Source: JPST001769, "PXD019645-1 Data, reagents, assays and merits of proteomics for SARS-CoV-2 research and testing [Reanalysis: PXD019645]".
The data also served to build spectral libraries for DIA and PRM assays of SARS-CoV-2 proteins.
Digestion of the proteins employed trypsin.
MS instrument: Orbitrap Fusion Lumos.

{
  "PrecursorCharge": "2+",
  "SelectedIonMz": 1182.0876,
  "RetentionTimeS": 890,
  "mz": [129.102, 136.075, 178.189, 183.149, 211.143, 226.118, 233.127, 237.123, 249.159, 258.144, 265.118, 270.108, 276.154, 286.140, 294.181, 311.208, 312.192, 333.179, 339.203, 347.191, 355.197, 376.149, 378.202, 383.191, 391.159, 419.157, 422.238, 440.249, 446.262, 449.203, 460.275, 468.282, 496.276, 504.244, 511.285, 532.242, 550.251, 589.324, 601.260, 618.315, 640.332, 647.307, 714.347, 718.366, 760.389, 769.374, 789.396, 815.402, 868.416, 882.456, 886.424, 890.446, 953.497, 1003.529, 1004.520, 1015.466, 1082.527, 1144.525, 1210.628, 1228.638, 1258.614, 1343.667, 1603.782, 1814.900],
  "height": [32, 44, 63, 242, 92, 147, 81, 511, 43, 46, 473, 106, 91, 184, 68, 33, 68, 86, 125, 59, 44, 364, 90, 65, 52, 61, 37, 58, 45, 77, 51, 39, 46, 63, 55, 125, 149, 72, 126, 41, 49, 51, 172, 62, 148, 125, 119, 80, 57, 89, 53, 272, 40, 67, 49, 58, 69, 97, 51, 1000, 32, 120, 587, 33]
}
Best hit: TYLGDPIPYDPQITAEELAEK
Probability: 99%
Other candidates: none in contention
Precursor mass error: +1.1 ppm | Share of listed intensity explained: 79% | Bonds covered: 15 of 20 | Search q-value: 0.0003 | Measured neutral mass: 2362.161 Da | Order not shown by the fragments: T1-Y2, G4-D5, P8-Y9, P11-Q12, E20-K21
Annotated peaks:
m/z 1228.64: y11
m/z 1603.78: y14
m/z 237.12: a2
m/z 265.12: b2
m/z 376.15: internal-PYD
m/z 890.45: y8
m/z 183.15: internal-PI-CO
m/z 286.14: internal-LGD
m/z 714.35: internal-PYDPQI
m/z 550.25: b5
m/z 760.39: b7
m/z 226.12: internal-PQ
m/z 601.26: internal-PYDPQ
m/z 532.24: b5-H2O
m/z 339.20: internal-PQI
m/z 1343.67: y12
m/z 789.40: y7
m/z 270.11: internal-GDP
m/z 211.14: internal-PI
m/z 276.15: y2
m/z 378.20: b3
m/z 449.20: internal-YLGD
m/z 589.32: y5
m/z 1003.53: y9
m/z 383.19: internal-LGDP
m/z 718.37: y6
m/z 347.19: y3
m/z 440.25: internal-PQIT
m/z 511.29: internal-PQITA
m/z 647.31: b6
m/z 1210.63: y11-H2O
m/z 460.28: y4
m/z 640.33: internal-PQITAE
m/z 258.14: y2-H2O
m/z 136.08: immonium Y
m/z 129.10: y1-H2O